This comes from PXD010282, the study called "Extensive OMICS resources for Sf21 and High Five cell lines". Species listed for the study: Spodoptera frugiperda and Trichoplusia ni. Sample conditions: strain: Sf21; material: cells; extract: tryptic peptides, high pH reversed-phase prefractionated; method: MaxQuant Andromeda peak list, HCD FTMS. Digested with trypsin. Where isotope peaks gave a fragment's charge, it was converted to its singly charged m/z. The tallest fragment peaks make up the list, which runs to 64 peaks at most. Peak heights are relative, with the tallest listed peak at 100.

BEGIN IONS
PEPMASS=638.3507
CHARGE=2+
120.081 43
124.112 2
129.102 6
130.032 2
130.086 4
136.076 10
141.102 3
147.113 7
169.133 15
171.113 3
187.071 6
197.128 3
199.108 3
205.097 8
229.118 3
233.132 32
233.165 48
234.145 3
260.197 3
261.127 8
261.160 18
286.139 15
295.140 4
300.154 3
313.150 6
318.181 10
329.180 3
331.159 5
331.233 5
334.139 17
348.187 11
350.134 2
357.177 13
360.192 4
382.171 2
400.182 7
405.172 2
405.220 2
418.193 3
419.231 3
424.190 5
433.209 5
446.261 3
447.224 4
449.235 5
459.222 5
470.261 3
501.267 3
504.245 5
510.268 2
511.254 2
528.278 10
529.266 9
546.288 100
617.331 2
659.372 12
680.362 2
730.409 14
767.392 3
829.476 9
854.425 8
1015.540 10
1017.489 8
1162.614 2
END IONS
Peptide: IFGEVAIPTNSK
Reliability: very strong
Modified residues: none; Chemical formula: C58H94N14O18; Monoisotopic mass: 1274.6871 Da; Precursor mass error: -0.2 ppm; Share of listed intensity explained: 74%; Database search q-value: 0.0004; Measured neutral mass: 1274.687 Da; Order not fixed by the main ion series: none
Peak annotations: imm(F) = 120.08 | y(1)-H2O = 129.10 | y(1)-NH3 = 130.09 | y(1) = 147.11 | int(VA) = 171.11 | int(GE) = 187.07 | int(PT) = 199.11 | int(FG) = 205.10 | int(EV) = 229.12 | a(2) = 233.17 | y(2) = 234.15 | b(2) = 261.16 | int(GEV) = 286.14 | int(PTN-H2O) = 295.14 | int(EVA) = 300.15 | int(PTN) = 313.15 | b(3) = 318.18 | y(3)-NH3 = 331.16 | int(FGE) = 334.14 | y(3) = 348.19 | int(GEVA) = 357.18 | int(PTNS) = 400.18 | a(4) = 419.23 | int(FGEV) = 433.21 | b(4) = 447.22 | y(4) = 449.24 | b(5)-H2O = 528.28 | y(5)-NH3 = 529.27 | b(5) = 546.29 | b(6) = 617.33 | y(6) = 659.37 | b(7) = 730.41 | y(8) = 829.48 | y(10) = 1015.54 | y(11) = 1162.61